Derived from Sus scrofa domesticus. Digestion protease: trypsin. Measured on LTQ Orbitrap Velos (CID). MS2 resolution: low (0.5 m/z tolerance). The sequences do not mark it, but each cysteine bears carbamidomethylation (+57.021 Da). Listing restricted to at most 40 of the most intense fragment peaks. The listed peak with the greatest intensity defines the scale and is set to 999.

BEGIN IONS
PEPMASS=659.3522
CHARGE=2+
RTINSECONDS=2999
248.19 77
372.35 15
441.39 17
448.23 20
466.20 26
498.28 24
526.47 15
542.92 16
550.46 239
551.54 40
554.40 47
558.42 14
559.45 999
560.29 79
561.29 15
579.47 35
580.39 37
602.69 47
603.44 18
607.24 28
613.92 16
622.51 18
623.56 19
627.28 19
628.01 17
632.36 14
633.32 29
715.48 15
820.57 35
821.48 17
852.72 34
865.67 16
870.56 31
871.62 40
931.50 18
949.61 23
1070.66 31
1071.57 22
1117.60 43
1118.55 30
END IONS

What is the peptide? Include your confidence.
1. ISPAEGIALW(diox)TK: very likely, 90%

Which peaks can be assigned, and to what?
y10++ (559.45), y10-H2O++ (550.46), y2 (248.19), y10 (1117.60), y7 (820.57), y4 (579.47), b9 (852.72), b10 (1070.66), y10 isotope (1118.55), y5-NH3 (633.32), y3 (466.20), b5 (498.28), y8 (949.61), b10 isotope (1071.57), y7 isotope (821.48)

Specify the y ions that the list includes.
y2, y3, y4, y7, y8 and y10.

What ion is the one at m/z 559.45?
The identity of the m/z 559.45 peak is y10++: the last 10 residues (PAEGIALWTK), charge 2+.